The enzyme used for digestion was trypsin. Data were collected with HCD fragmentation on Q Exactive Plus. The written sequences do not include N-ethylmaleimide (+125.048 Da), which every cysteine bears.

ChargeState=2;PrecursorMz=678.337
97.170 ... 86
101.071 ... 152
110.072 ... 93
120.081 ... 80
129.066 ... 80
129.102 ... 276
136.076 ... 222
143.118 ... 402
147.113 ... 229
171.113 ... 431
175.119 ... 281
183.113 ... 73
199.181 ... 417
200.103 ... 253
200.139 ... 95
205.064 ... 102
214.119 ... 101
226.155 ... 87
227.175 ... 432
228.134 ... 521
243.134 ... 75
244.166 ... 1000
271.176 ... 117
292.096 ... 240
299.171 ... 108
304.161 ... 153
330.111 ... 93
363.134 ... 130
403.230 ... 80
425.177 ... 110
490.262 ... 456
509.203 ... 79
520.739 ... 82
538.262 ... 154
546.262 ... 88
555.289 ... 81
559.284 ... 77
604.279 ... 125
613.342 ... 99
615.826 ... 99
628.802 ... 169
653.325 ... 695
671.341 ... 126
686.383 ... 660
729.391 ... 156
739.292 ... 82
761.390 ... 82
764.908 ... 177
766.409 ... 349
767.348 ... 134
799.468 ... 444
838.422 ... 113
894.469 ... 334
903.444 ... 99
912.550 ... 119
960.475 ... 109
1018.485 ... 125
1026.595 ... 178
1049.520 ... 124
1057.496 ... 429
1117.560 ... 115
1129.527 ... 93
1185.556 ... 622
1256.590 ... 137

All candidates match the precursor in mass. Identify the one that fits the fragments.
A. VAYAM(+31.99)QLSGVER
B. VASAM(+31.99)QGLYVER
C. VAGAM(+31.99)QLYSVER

Which one? C, VAGAM(+31.99)QLYSVER.

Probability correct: 90%
Peaks accounted for: 101.07 is imm. Q; 129.07 is int(AG); 136.08 is imm. Y; 143.12 is a2; 171.11 is b2; 175.12 is y1; 200.10 is int(AGA); 200.14 is a3; 228.13 is b3; 271.18 is a4; 292.10 is int(M(+31.99)Q); 299.17 is b4; 304.16 is y2; 363.13 is int(AM(+31.99)Q); 403.23 is y3; 490.26 is y4; 520.74 is y8-NH3(2+); 628.80 is y11(2+); 653.33 is y5; 766.41 is y6; 894.47 is y7; 1057.50 is y8; 1185.56 is y10; 1256.59 is y11